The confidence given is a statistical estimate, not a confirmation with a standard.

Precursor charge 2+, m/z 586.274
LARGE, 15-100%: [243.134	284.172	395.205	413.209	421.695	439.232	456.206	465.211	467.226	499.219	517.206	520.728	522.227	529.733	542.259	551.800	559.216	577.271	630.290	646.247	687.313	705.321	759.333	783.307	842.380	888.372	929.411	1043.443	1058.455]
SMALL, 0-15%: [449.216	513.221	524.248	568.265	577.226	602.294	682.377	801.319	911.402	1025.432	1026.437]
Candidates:
* LESHYEEHK 99%
Modified residues: none
Molecular formula: C51H74N14O18
Monoisotopic mass: 1170.5306 Da
Intensity explained: 81%
Backbone bonds with an ion: 8 of 8
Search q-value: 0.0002
Termini: one end was not made by the enzyme
Annotation:
284.172	y2
542.259	y4
705.321	y5
842.380	y6
421.695	y6²⁺
929.411	y7
465.211	y7²⁺
1058.455	y8
529.733	y8²⁺
243.134	b2
467.226	b4
630.290	b5
759.333	b6
888.372	b7
1025.432	b8
513.221	b8²⁺
395.205	y3-H2O
524.248	y4-H2O
687.313	y5-H2O
911.402	y7-H2O
456.206	y7-H2O²⁺
520.728	y8-H2O²⁺
449.216	b4-H2O
439.232	a4
602.294	a5
577.271	parent-H2O²⁺
517.206	ESHY internal
559.216	HYEE internal
1026.437	b8 M+1

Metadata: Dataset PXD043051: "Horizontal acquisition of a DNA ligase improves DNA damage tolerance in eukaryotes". The sample derives from Adineta vaga. The sample: material: whole animal soluble protein extract. The sample was digested using trypsin. The mass spectrometer used for acquisition was timsTOF Pro.